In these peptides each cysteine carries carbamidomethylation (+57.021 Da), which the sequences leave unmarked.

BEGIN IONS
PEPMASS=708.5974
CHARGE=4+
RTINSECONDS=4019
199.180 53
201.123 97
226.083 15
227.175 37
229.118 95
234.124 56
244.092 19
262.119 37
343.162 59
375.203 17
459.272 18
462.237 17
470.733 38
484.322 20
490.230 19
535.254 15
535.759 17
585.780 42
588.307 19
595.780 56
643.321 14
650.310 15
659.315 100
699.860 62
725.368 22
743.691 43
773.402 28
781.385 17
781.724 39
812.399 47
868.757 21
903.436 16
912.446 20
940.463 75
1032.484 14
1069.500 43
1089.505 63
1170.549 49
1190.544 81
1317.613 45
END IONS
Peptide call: VENFINENKQNAIFTEGASHENIGR (almost certain, 99%)
Modifications: none
Precursor error: -1.0 ppm
Bonds covered: 12 of 24
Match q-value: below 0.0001
Protein match: Immunity protein YobK (yobK, O34596)
Location: 6-30
Species: Bacillus subtilis
Order taken from the database: V1-E2, N6-I13, G17-A18, N22-R25
Assigned peaks:
a2 201.123
int. EN-H2O 226.083
b2 229.118
int. NF-CO 234.124
int. EN 244.092
int. NF 262.119
b3 343.162
int. NFI 375.203
y4 459.272
a4 462.237
y9++ 470.733
b4 490.230
y10++ 535.254
b9-H2O++ 535.759
y11++ 585.780
y5 588.307
y12-H2O++ 650.310
y12++ 659.315
y6 725.368
y20+++ 743.691
y21+++ 781.385
y21+++ iso1 781.724
y7 812.399
y9 940.463
y10 1069.500
y11 1170.549
y12 1317.613

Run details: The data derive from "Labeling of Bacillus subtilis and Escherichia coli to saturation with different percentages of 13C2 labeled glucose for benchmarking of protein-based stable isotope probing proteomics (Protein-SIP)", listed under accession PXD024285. The study's record names Escherichia coli and Bacillus subtilis subsp. subtilis 6051-HGW. Enzyme used for proteolysis: trypsin. Acquisition details: instrument Q Exactive Plus, fragmentation HCD.